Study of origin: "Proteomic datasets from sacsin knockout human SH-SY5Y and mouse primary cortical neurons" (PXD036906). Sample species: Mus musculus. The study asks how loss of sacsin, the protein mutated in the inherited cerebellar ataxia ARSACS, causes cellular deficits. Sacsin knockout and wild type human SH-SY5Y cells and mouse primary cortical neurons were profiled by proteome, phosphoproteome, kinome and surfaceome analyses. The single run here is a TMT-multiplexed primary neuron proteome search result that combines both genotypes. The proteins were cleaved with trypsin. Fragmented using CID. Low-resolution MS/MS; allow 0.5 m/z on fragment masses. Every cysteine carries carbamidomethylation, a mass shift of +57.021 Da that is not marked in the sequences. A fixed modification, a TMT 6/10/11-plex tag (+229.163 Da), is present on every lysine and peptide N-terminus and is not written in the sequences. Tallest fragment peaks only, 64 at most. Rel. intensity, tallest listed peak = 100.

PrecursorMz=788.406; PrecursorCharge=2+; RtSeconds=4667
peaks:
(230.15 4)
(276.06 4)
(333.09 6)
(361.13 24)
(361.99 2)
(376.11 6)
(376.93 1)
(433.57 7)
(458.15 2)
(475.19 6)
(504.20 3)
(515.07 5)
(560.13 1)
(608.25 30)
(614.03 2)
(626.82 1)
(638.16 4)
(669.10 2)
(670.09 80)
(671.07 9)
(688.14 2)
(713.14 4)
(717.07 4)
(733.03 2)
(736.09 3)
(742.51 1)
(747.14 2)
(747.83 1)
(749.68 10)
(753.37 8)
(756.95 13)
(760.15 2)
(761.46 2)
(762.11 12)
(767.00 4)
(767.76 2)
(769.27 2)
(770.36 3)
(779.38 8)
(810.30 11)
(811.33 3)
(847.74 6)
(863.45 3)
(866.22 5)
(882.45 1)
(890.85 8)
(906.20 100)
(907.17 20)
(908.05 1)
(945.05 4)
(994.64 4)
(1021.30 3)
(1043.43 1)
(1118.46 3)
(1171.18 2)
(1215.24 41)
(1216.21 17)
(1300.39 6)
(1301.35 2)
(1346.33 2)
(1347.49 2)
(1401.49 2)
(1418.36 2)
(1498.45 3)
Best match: MPPDPYLQETR, confident
Modified residues: only the fixed ones; Calculated mass: 1574.7966 Da; Explained intensity: 68%; Backbone bonds with an ion: 8 of 10; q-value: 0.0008; Neutral mass: 1574.797 Da
Matched peaks:
- y2, 276.06
- a1, 333.09
- b1, 361.13
- b1 M+1, 361.99
- y4-H2O, 515.07
- y10++, 608.25
- b4, 670.09
- b4 M+1, 671.07
- b5, 767.00
- prec-H2O++, 779.38
- y7, 906.20
- y7 M+1, 907.17
- y8, 1021.30
- b7, 1043.43
- y9, 1118.46
- y10, 1215.24
- y10 M+1, 1216.21
- b9, 1300.39
- b9 M+1, 1301.35
- b10, 1401.49